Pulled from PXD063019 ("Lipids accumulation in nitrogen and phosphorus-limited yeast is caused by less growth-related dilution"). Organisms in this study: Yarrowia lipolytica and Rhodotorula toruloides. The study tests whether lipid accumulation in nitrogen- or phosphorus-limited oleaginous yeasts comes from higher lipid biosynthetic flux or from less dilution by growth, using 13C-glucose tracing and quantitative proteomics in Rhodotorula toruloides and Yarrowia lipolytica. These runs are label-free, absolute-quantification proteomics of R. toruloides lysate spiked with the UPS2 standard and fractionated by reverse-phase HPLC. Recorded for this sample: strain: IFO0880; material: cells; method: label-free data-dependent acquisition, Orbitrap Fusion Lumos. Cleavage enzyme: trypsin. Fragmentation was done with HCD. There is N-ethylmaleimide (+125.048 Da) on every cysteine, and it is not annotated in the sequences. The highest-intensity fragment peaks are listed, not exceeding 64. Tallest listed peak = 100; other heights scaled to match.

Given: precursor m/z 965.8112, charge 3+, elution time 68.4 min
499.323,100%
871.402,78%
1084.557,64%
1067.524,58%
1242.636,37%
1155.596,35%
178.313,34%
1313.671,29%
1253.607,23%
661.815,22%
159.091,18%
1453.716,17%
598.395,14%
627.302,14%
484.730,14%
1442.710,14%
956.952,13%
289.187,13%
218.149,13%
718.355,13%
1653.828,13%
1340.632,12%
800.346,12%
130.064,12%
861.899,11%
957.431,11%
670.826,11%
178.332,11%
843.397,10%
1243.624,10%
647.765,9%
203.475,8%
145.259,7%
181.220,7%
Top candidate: NRADAASNAPVWSLEASADGNAEVPLAAK [99%]
Modifications: none | Molecular formula: C123H195N37O44 | Mass error: -1.4 ppm
Peaks accounted for:
y5	499.32
b9	871.40
y11	1084.56
b11	1067.52
y13	1242.64
y12	1155.60
y14	1313.67
b12	1253.61
b13-H2O++	661.82
Imm-W	159.09
b14	1453.72
y6	598.40
b12++	627.30
b10++	484.73
y15	1442.71
y3	289.19
y2	218.15
b14-H2O++	718.36
b13	1340.63
b13++	670.83